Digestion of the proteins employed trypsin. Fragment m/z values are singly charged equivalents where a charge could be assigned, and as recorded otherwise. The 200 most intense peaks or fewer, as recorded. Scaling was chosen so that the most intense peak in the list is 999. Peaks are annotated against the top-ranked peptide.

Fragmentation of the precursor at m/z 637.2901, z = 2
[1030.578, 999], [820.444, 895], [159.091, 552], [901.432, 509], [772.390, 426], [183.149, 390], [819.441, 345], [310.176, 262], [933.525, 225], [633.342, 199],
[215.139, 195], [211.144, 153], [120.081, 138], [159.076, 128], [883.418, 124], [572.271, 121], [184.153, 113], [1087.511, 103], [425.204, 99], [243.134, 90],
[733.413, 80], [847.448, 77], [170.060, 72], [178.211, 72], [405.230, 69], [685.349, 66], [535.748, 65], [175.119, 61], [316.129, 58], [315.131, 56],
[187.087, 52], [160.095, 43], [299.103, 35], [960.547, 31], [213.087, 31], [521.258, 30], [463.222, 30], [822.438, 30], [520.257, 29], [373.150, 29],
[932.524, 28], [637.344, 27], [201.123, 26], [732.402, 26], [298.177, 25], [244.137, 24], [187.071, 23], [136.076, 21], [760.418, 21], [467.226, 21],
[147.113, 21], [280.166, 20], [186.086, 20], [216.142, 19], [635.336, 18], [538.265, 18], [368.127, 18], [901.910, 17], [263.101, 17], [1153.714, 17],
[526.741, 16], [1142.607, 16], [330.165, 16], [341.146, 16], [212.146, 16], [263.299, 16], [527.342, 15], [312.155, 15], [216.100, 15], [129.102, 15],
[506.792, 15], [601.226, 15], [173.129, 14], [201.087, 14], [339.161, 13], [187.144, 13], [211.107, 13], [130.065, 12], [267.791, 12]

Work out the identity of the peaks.
147.113 y1 +K
310.176 y2 +Y
425.204 y3 +D
572.271 y4 +F
685.349 y5 +L
772.390 y6 +S
901.432 y7 +E
1087.511 y8 +W
187.071 b2 +DA
373.150 b3 +W
129.102 y1-H2O
883.418 y7-H2O
535.748 y8-NH3^2
159.076 a2
312.155 internal ESL-H2O
330.165 internal ESL
463.222 internal SLFD
120.081 imm F
136.076 imm Y
159.091 imm W
160.095 imm W isotope

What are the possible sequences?
DAWESLFDYK
Chance of being right: 99%

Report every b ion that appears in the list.
b2 and b3.

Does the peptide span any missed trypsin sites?
The peptide contains none.

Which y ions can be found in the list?
y1, y2, y3, y4, y5, y6, y7 and y8.